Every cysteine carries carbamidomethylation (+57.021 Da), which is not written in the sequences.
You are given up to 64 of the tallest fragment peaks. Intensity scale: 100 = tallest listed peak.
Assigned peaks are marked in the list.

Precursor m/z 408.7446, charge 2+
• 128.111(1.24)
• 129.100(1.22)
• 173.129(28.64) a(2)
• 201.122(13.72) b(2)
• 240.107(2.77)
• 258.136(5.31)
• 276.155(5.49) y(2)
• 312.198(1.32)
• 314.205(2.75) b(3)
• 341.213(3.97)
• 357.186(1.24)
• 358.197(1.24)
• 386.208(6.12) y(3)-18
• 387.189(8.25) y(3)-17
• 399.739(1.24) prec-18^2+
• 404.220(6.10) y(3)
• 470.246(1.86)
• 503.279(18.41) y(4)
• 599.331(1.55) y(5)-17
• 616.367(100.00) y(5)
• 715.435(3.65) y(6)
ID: TVIVQEK, 99%
Formula: C36H65N9O12
Calculated monoisotopic mass: 815.4753 Da
Mass error: -0.8 ppm
Backbone bonds with an ion: 5 of 6
Residues whose order the peaks leave open: E6-K7

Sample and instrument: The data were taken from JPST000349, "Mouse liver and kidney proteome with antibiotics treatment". The sample was taken from Mus musculus. Conditions of this sample: material: kidney. The protease used was trypsin. For these measurements the instrument was TripleTOF 5600.